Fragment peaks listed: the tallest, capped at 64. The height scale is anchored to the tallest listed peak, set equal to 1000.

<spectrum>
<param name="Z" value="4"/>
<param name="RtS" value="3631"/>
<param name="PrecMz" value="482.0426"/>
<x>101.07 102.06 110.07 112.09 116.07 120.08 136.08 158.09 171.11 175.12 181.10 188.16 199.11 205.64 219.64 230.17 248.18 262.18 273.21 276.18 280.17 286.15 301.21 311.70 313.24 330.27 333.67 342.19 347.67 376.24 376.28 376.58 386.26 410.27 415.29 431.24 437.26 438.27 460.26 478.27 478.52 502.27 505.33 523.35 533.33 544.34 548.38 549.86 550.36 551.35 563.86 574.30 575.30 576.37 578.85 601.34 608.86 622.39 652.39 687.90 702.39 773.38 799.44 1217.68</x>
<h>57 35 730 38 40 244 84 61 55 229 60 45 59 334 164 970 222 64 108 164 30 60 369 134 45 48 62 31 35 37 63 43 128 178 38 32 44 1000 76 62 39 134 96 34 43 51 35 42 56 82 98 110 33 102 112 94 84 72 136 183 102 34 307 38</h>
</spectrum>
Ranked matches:
  [TMT6plex]-AHIAFK[TMT6plex]PTVAQQR (confidence 99%)
Modified residues: a TMT 6/10/11-plex tag on the N-terminus and a TMT 6/10/11-plex tag on K6
Precursor error: +0.0 ppm
Intensity explained: 76%
Bond coverage: 11 of 12
Protein match: Inter-alpha-trypsin inhibitor heavy chain 2 (ITIH2, A0AAA9RW75)
Location: 320-332
Residues the ladder does not order: none
Peak assignments:
101.07 → imm. Q
110.07 → imm. H
112.09 → imm. R-NH3
120.08 → imm. F
158.09 → y1-NH3
171.11 → int(VA)
175.12 → y1
181.10 → int(PT-H2O)
199.11 → int(PT)
219.64 → b2 2+
230.17 → cleaved tag
273.21 → a1
276.18 → b3 2+
286.15 → y2-NH3
301.21 → b1
311.70 → b4 2+
376.24 → b6 3+
376.58 → b6 3+ 13C
410.27 → a2
431.24 → y3
438.27 → b2
502.27 → y4
505.33 → int(FK[TMT6plex])
523.35 → a3
551.35 → b3
563.86 → b6 2+
576.37 → int(AFK[TMT6plex])
578.85 → y8 2+
601.34 → y5
622.39 → b4
652.39 → y9 2+
687.90 → y10 2+
702.39 → y6
799.44 → y7

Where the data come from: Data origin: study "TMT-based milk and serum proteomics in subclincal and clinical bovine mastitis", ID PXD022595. Organism(s): Bos taurus. The sample: material: serum. The proteins were cleaved with trypsin. Mass spectrometer: Q Exactive.